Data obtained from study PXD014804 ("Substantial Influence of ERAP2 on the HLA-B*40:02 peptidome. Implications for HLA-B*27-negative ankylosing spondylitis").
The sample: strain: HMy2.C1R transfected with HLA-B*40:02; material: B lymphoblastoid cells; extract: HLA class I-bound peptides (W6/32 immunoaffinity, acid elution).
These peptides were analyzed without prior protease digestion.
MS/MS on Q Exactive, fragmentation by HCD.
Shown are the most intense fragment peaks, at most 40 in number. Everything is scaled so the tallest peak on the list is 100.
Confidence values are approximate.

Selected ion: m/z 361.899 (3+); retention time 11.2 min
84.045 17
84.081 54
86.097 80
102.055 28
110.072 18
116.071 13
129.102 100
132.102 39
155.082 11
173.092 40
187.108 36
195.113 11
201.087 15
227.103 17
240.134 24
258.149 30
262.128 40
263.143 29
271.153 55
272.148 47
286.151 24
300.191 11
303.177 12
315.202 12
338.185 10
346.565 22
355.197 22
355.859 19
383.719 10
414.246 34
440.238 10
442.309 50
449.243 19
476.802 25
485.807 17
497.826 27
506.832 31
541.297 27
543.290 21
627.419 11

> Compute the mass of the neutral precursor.
Multiplying (m/z − 1.00728) by 3 gives a neutral mass of 1082.675 Da.

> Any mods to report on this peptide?
No, there is none to report.

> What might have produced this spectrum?
AEKKAKKPAL (highly likely, 90%)

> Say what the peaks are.
132.102 y1, 300.191 y3, 627.419 y6, 442.309 y8^2, 506.832 y9^2, 201.087 b2, 476.802 b9^2, 497.826 y9-18^2, 173.092 a2, 84.045 immonium E-18, 84.081 immonium K-17, 86.097 immonium L/I, 102.055 immonium E

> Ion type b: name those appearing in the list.
b2 and b9.